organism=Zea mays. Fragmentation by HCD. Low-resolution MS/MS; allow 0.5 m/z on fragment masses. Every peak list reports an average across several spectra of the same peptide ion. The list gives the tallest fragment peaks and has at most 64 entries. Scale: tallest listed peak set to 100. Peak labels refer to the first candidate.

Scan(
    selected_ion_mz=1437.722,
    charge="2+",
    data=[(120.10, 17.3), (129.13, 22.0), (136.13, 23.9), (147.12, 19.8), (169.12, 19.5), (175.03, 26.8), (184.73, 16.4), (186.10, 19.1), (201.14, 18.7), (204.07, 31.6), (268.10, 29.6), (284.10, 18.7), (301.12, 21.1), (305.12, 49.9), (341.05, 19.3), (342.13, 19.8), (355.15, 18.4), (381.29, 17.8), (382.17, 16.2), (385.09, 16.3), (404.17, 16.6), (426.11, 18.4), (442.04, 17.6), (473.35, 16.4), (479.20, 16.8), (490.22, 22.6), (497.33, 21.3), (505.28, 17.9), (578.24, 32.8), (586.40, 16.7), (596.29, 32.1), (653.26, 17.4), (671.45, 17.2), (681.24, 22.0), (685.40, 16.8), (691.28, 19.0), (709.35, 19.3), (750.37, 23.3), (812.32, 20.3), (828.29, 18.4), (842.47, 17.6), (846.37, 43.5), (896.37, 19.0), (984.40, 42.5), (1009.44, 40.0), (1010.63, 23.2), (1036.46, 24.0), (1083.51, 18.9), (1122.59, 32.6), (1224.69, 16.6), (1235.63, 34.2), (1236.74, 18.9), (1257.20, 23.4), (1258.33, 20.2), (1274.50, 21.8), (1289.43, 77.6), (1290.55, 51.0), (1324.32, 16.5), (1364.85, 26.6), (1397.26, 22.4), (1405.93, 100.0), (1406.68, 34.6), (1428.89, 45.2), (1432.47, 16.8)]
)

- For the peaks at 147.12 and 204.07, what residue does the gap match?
  The observed gap, 56.95, agrees with the residue mass of glycine (G), 57.02.

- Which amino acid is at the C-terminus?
  K (lysine).

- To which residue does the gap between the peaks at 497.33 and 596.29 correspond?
  Gap: 98.96 | Match: valine (V) | Residue mass: 99.07

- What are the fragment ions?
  [(147.12, "y1"), (204.07, "y2"), (305.12, "y3"), (404.17, "y4"), (505.28, "y5"), (812.32, "y7"), (984.40, "y9"), (1083.51, "y19^2+"), (1324.32, "y24^2+"), (426.11, "b5"), (497.33, "b6"), (596.29, "b7"), (709.35, "b8"), (846.37, "b9"), (1009.44, "b10"), (1122.59, "b11"), (1235.63, "b12"), (129.13, "y1-H2O"), (186.10, "y2-H2O"), (479.20, "b6-H2O"), (578.24, "b7-H2O"), (691.28, "b8-H2O"), (301.12, "a4"), (1364.85, "b13 or b26^2+"), (1428.89, "p-H2O^2+"), (136.13, "Imm-Y"), (1010.63, "b10 13C"), (1236.74, "b12 13C")]

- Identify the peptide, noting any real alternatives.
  {"IGGTPAVIHYLLEQGLLDGDC(+57.02)M(+15.99)TVTGK": 0.99}

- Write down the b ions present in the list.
  b5, b6, b7, b8, b9, b10, b11 and b12.